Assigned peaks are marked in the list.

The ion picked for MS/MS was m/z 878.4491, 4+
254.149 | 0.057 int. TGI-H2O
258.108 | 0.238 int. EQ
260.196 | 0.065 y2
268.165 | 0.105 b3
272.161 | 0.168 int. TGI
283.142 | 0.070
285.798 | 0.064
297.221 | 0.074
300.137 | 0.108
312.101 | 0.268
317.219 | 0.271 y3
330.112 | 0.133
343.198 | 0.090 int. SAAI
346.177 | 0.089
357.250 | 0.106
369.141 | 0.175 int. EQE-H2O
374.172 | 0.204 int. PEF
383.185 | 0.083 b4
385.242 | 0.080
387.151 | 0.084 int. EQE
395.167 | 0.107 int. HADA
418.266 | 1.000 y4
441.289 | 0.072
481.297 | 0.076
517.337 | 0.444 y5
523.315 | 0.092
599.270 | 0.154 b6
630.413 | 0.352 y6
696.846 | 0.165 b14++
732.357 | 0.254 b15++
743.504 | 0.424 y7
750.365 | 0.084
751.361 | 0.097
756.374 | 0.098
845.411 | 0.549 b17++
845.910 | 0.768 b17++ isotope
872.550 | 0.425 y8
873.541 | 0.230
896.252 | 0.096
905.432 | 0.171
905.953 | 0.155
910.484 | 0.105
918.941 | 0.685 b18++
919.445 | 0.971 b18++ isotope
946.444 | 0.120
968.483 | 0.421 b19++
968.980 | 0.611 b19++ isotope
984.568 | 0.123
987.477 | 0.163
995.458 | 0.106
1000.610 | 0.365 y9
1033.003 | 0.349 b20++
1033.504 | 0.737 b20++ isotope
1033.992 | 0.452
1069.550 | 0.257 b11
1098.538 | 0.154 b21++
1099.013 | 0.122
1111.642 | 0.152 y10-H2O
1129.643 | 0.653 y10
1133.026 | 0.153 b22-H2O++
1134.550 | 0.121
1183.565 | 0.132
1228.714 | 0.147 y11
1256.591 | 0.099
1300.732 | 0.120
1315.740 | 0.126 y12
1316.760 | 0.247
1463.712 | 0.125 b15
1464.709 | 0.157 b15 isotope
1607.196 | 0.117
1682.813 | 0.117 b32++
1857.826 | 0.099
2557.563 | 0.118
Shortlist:
1. GPIDTDKSAAIHADAPEFVEMSVEQEILVTGIK (confidence 99%)
PTMs: none | Chemical formula: C154H248N38O53S | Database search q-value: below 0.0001 | Protein: H(+)-transporting two-sector ATPase (LOC103506594, A0A1S3CWJ4) | Position in protein: 149-181 | Species: Diaphorina citri | Neutral mass: 3509.767 Da | Order taken from the database: G1-I3, T5-D6, K7-I11, H12-D14, P16-E17

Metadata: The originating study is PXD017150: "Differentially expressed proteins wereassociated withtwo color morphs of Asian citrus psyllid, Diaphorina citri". This sample is of Diaphorina citri origin. For digestion, trypsin was used. What were the spectra measured on? Q Exactive.